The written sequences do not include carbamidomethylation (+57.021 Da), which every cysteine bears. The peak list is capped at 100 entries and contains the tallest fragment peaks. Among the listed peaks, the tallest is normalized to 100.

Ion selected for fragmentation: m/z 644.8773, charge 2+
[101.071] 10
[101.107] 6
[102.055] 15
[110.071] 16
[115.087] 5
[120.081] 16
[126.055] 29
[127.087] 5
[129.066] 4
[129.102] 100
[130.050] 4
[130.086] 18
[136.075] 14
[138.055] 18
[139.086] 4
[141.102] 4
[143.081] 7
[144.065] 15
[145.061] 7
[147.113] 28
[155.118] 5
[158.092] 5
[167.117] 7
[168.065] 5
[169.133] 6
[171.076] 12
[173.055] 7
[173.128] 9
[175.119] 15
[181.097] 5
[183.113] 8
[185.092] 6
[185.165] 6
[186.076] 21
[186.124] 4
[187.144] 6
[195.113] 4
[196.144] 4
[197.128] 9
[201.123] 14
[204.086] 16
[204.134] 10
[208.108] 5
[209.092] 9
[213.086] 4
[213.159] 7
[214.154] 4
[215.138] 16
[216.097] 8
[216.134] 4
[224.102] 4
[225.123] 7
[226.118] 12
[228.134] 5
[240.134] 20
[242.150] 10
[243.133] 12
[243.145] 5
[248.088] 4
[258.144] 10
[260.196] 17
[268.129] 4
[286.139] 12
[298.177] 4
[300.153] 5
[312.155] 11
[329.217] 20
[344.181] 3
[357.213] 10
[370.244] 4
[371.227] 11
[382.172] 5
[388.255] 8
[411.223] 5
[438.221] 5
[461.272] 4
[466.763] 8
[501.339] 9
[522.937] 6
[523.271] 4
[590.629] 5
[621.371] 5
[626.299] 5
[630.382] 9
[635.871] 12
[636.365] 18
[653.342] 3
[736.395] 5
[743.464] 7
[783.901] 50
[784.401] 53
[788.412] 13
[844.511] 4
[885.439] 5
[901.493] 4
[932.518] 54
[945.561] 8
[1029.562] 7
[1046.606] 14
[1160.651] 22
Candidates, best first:
1. KNTTTIELQIK - 99%
PTMs: none
Chemical formula: C56H101N15O19
Error: +0.2 ppm
Explained intensity: 33%
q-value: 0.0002
Measured neutral mass: 1287.740 Da
Residues whose order the peaks leave open: none
Fragment matches: 101.071: Imm-Q; 101.107: a1; 102.055: Imm-E; 129.102: y1-18; 130.086: y1-17; 147.113: y1; 226.118: b2-17; 243.145: b2; 260.196: y2; 344.181: int TIE; 370.244: y3-18; 371.227: y3-17; 388.255: y3; 501.339: y4; 630.382: y5; 635.871: precursor-18^2; 636.365: precursor-17^2; 743.464: y6; 788.412: b7; 844.511: y7; 901.493: b8; 945.561: y8; 1029.562: b9; 1046.606: y9; 1160.651: y10

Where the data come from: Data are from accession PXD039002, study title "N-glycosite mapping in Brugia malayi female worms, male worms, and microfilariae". The biological source of the sample is Brugia malayi. Sample details: material: whole worms; time: adult male; treatment: PNGase F deglycosylation in 18O water; extract: total tryptic peptides (no enrichment). Proteolysis was carried out with trypsin. Instrument for these spectra: Q Exactive.